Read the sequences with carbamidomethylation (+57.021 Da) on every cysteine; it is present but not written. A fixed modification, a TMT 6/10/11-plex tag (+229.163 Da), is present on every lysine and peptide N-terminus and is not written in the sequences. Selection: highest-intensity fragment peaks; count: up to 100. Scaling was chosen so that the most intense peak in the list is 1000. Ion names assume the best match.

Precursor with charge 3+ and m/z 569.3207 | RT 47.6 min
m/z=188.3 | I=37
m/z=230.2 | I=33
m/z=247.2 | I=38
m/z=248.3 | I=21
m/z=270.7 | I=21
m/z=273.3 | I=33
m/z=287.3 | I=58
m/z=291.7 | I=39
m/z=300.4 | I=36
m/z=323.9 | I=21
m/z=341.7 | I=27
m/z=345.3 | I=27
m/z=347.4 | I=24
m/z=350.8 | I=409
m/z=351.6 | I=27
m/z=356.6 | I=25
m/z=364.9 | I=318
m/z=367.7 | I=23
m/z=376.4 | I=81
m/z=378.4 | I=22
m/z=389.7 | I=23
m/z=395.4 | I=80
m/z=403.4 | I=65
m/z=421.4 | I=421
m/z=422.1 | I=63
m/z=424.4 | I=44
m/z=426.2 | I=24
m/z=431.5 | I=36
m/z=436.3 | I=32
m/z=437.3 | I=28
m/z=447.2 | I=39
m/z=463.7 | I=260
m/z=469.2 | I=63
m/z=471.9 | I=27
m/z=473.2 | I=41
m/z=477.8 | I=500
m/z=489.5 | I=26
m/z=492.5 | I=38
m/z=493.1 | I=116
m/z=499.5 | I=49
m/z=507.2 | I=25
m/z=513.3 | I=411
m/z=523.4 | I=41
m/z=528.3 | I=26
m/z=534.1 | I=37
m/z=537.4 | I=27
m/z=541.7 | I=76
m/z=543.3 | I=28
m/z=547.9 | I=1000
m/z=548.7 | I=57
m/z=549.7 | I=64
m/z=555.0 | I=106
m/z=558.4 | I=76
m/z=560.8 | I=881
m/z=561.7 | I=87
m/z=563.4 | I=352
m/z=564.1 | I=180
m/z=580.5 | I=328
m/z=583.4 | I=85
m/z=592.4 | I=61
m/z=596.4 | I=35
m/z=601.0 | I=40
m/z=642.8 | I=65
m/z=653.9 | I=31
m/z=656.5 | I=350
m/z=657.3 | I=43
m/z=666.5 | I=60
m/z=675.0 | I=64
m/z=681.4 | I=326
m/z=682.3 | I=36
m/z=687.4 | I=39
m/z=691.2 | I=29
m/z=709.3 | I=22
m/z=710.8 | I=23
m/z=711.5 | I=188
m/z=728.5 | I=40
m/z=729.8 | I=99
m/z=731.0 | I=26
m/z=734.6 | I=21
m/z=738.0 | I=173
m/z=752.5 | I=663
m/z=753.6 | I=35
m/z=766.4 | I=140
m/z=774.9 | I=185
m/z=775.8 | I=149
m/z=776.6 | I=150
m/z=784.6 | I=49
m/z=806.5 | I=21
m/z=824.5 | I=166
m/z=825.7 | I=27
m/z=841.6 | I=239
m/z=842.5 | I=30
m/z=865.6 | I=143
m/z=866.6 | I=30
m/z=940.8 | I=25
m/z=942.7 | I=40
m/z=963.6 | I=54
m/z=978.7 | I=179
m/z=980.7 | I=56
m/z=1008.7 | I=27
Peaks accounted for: 364.9 (b_4++), 395.4 (y_3), 421.4 (b_5++), 477.8 (b_6++), 513.3 (b_7++), 523.4 (y_4), 564.1 (b_8++), 580.5 (y_5), 583.4 (b_9-H2O++), 656.5 (b_10++), 681.4 (y_6), 682.3 (y_6 isotope), 711.5 (b_4-NH3), 728.5 (b_4), 738.0 (b_11++), 752.5 (y_7), 753.6 (y_7 isotope), 766.4 (b_12++), 824.5 (b_5-NH3), 825.7 (b_5-NH3 isotope), 841.6 (b_5), 842.5 (b_5 isotope), 865.6 (y_8), 866.6 (y_8 isotope), 978.7 (y_9)
Rank 1: RVNELIATGQYGR [very high]
PTMs: only the fixed ones
Theoretical neutral mass: 1704.9474 Da
Precursor error: -4.2 ppm
Matched intensity: 45%
Backbone bonds with an ion: 9 of 12
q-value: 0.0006
Source protein: Large ribosomal subunit protein bL21m (Mrpl21, Q9D1N9)
Taxon: Mus musculus
Observed mass: 1704.940 Da
Stretches of unproven order: R1-E4

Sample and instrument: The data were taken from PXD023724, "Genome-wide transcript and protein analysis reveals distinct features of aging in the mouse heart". The origin of the sample is Mus musculus. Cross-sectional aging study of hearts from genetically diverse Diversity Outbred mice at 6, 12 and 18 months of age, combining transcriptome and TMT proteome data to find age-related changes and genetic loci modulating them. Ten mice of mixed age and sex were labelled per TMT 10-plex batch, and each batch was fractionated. Experimental condition: strain: Diversity Outbred; material: heart; mixed in run: 10 mice of ages 6, 12 and 18 months, both sexes. For digestion, trypsin was used. The fragmentation method was CID, and the measurements were made on Orbitrap Fusion. Fragment m/z values are accurate only to about 0.5.